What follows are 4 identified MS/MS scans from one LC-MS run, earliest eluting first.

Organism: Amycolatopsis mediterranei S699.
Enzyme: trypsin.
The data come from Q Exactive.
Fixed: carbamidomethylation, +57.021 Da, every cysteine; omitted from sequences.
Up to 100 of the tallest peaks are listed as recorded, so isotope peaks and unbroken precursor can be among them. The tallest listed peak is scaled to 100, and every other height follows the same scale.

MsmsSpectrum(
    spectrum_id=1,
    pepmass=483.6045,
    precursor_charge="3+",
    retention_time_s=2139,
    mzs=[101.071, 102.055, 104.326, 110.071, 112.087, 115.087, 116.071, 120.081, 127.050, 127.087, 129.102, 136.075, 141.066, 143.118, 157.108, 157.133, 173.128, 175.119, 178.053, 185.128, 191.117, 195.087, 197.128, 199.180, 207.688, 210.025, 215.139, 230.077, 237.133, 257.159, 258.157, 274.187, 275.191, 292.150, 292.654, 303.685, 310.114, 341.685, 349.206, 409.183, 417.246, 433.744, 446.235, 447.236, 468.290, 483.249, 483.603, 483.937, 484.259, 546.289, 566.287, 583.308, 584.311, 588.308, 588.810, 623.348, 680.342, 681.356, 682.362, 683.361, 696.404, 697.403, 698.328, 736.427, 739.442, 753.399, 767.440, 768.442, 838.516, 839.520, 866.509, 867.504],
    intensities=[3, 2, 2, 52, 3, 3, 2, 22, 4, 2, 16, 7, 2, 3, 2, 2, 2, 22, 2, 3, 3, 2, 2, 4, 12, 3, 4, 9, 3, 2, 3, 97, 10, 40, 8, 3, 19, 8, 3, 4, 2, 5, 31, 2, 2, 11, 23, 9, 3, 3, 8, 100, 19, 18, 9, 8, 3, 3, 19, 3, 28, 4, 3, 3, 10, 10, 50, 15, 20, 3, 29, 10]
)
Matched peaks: 175.119 (y1 +R); 274.187 (y2 +V); 446.235 (y4 +GD); 292.150 (y5++ +H); 682.362 (y6 +V); 341.685 (y6++); 753.399 (y7 +A); 433.744 (y8++ +L); 258.157 (b2 +RT); 468.290 (b4 +PL); 696.404 (b6 +DL); 767.440 (b7 +A); 866.509 (b8 +V); 588.308 (b11++ +HGD); 157.108 (y1-H2O); 257.159 (y2-NH3); 566.287 (b5-NH3); 739.442 (a7); 838.516 (a8); 483.603 (prec+++); 157.133 (int LA-CO); 185.128 (int LA); 195.087 (int HG); 237.133 (int VH); 310.114 (int HGD); 409.183 (int VHGD); 110.071 (imm(H)); 112.087 (imm(R-NH3)); 275.191 (y2 isotope); 292.654 (y5++ isotope); 447.236 (y4 isotope); 483.937 (prec+++ isotope); 588.810 (b11++ isotope); 683.361 (y6 isotope); 697.403 (b6 isotope); 768.442 (b7 isotope); 839.520 (a8 isotope)
Candidate sequences:
1. RTPLDLAVHGDVR (confidence 0.99)
Formula: C62H105N21O19 | Cleavages seen: 9 of 12 | Protein: Pyruvate dehydrogenase (RAM_23065, A0A9R0U9W6) | Species: Amycolatopsis mediterranei

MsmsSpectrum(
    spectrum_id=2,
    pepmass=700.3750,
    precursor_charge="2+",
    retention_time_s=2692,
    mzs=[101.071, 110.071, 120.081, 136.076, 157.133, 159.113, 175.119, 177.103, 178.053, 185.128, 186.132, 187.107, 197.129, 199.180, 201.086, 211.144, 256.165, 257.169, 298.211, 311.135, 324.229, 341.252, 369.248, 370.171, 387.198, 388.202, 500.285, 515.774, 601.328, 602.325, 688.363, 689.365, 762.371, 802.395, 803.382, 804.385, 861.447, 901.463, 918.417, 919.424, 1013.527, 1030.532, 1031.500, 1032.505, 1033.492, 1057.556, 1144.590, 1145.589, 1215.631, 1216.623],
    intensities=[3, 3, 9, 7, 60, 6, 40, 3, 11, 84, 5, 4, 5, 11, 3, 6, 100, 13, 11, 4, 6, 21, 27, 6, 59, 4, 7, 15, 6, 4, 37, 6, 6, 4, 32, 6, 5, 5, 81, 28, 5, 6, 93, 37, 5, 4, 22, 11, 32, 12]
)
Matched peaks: 175.119 (y1 +R); 387.198 (y3 +PD); 500.285 (y4 +I); 601.328 (y5 +T); 688.363 (y6 +S); 803.382 (y7 +D); 918.417 (y8 +D); 1031.500 (y9 +L); 1144.590 (y10 +I); 1215.631 (y11 +A); 185.128 (b2 +AL); 256.165 (b3 +A); 369.248 (b4 +I); 370.171 (y3-NH3); 157.133 (a2); 341.252 (a4); 211.144 (int IP); 298.211 (int LAI); 186.132 (b2 isotope); 257.169 (b3 isotope); 388.202 (y3 isotope); 689.365 (y6 isotope); 804.385 (y7 isotope); 919.424 (y8 isotope); 1032.505 (y9 isotope); 1145.589 (y10 isotope)
Candidate sequences:
1. ALAILDDSTIPDR (confidence 0.99)
Formula: C60H102N16O22 | Cleavages seen: 10 of 12 | Protein: GGDEF domain-containing protein (RAM_42285, A0A9R0P604) | Species: Amycolatopsis mediterranei

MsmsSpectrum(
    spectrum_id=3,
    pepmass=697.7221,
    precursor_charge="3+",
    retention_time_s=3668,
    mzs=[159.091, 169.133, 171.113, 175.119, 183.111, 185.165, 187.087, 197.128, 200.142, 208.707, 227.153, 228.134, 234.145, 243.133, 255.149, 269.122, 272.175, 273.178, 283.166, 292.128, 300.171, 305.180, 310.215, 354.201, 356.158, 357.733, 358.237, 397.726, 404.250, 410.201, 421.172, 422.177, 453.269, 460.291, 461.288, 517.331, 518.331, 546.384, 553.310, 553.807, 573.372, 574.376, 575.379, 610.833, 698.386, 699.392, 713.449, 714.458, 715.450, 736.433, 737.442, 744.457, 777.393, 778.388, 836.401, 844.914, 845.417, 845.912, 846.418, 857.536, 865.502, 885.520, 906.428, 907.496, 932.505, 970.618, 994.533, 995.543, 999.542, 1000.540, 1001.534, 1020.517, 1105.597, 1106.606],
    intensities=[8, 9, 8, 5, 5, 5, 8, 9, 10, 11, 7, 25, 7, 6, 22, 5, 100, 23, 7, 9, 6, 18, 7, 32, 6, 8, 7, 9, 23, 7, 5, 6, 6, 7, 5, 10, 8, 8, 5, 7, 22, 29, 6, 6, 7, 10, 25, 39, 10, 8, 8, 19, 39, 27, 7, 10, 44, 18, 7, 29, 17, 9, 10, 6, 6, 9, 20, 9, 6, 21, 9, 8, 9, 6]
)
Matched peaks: 234.145 (y2 +SK); 305.180 (y3 +A); 404.250 (y4 +V); 517.331 (y5 +I); 713.449 (y7 +PV); 999.542 (y10 +DGN); 460.291 (b4); 573.372 (b5 +I); 736.433 (b6 +Y)
Candidate sequences:
1. KFALIYQEVDGNPVIVASK (confidence 0.90)
Formula: C97H155N23O28 | Cleavages seen: 9 of 18 | Protein: Nitroreductase (RAM_35585, A0A9R0P3I8) | Species: Amycolatopsis mediterranei

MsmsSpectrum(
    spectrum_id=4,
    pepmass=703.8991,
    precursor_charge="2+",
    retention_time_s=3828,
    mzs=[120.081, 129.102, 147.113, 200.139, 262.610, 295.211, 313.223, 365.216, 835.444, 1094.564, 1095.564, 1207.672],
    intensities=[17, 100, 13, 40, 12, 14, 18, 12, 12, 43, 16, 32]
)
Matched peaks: 147.113 (y1 +K); 365.216 (y3 +AF); 835.444 (y7); 1094.564 (y10 +STA); 1207.672 (y11 +L); 200.139 (b2 +AK); 313.223 (b3 +L); 129.102 (y1-H2O); 295.211 (b3-H2O); 120.081 (imm(F)); 1095.564 (y10 isotope)
Candidate sequences:
1. AKLSTAELIDAFK (confidence 0.90)
Formula: C64H107N15O20 | Cleavages seen: 5 of 12 | Protein: Large ribosomal subunit protein bL12 (rplL, A0A9R0NR79) | Species: Amycolatopsis mediterranei